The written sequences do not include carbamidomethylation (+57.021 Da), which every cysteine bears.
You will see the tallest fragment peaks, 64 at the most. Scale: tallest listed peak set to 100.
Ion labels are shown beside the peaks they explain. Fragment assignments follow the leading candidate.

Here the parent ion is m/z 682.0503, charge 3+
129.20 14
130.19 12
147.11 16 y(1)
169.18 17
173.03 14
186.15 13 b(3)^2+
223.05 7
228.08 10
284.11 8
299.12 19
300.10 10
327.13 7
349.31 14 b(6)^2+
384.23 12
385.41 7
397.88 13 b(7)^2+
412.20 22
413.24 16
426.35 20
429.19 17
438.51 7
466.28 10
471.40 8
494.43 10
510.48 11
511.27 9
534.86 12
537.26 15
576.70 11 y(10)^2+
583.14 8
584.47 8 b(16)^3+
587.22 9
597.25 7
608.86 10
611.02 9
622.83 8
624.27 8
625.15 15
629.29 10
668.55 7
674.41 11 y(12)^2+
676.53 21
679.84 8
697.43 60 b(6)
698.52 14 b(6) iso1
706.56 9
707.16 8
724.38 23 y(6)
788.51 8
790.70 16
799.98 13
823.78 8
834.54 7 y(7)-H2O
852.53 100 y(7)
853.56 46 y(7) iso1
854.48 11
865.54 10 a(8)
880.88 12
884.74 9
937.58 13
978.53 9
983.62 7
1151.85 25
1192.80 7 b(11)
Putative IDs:
#1 VRDVLNPVGQNKPGLYFK 90%
Modified residues: none
Molecular formula: C94H150N26O25
Intensity explained: 38%
Bond coverage: 8 of 17
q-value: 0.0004
Observed mass: 2043.129 Da
Residues the ladder does not order: V1-D3, V4-N6, G9-N11, P13-Y16

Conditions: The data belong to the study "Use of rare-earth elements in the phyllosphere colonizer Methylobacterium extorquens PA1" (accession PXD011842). The specimen is from Methylorubrum extorquens PA1. Sample details: strain: PA1; material: bacterial cells. Digestion was done with trypsin. The mass spectrometer used was Orbitrap Fusion, with HCD as the fragmentation method. MS2 resolution: low (0.5 m/z tolerance).